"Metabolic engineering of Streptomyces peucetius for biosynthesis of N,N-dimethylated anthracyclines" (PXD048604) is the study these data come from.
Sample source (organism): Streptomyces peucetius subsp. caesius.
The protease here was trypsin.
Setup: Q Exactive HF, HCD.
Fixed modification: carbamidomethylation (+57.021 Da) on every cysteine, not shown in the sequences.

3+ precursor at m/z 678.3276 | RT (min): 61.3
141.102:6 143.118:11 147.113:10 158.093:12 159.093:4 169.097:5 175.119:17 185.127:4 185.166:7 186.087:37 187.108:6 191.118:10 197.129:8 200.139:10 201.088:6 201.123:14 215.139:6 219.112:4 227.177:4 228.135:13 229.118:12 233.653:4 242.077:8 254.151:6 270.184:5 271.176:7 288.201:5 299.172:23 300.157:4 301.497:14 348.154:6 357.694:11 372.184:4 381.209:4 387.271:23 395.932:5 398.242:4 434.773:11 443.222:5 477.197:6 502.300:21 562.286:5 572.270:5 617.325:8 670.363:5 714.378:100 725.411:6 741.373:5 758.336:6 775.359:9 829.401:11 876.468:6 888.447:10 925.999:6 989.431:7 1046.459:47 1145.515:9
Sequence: FAEELANLVGCDPDDVLR
ID confidence: confident
Mods: only the fixed ones
Molecular formula: C87H137N23O31S
Theoretical neutral mass: 2031.9572 Da
Share of listed intensity explained: 70%
Bond coverage: 14 of 17
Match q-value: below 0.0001
Observed mass: 2031.961 Da
Order not shown by the fragments: F1-A2, L5-N7
Peak assignments: y1+ 175.119; y2+ 288.201; y3+ 387.271; y4+ 502.300; y5+ 617.325; y6+ 714.378; y6++ 357.694; y7+ 829.401; y8+ 989.431; y9+ 1046.459; y10+ 1145.515; b2+ 219.112; b3+ 348.154; b4+ 477.197; b7+ 775.359; b8+ 888.447; y1-NH3+ 158.093; y2-NH3+ 271.176; y5-H2O++ 300.157; b5-H2O+ 572.270; b7-NH3+ 758.336; a2+ 191.118; internal-LA 185.127; internal-AN 186.087; internal-NL-CO 200.139; internal-AE 201.088; internal-NL 228.135; internal-LVG 270.184; internal-LAN 299.172; internal-ANLV 398.242